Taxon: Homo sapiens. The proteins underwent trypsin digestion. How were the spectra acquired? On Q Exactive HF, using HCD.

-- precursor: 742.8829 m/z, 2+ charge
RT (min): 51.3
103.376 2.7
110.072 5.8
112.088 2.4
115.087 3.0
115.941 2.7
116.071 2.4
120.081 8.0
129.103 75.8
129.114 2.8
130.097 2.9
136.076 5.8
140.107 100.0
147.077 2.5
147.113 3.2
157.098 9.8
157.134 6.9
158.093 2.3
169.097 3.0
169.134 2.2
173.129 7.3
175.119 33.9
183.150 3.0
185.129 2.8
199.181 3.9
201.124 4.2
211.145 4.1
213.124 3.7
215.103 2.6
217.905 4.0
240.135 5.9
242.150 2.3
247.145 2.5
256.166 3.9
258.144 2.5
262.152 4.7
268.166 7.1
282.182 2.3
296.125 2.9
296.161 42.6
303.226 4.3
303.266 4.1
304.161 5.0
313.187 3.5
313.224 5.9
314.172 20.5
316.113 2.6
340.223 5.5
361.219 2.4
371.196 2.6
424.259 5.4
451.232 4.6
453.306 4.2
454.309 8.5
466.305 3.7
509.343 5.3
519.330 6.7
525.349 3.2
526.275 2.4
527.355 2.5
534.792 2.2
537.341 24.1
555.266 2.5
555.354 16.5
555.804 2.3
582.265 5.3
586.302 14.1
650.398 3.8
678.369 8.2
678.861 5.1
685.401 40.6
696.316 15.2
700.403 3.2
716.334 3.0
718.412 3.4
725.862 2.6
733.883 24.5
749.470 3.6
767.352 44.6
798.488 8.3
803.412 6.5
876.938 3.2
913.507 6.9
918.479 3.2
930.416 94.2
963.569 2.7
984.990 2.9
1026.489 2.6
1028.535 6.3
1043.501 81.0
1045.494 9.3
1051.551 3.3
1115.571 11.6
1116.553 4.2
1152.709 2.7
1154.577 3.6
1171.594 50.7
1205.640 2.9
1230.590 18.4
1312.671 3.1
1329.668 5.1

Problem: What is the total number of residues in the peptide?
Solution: Length: 11 residues.

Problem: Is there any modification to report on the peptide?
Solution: Yes; propionylation on K2.

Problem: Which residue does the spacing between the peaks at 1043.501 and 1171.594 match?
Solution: The distance between the peaks is 128.093, which fits the residue mass of lysine (K), 128.095.

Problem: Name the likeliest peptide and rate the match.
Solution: EK[+56.0262]KLYANMFER 0.90

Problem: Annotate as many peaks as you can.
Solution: 112.088 is immonium R-NH3, 120.081 is immonium F, 129.114 is immonium R, 136.076 is immonium Y, 158.093 is y1-NH3, 175.119 is y1, 296.161 is b2-H2O, 304.161 is y2, 313.224 is internal K[+56.0262]K, 314.172 is b2, 424.259 is b3-H2O, 451.232 is y3, 527.355 is a4, 537.341 is b4-H2O, 555.354 is b4, 586.302 is y9^2, 678.369 is y10^2, 696.316 is y5, 700.403 is b5-H2O, 718.412 is b5, 733.883 is prec-H2O^2, 767.352 is y6, 930.416 is y7, 1043.501 is y8, 1154.577 is y9-NH3, 1171.594 is y9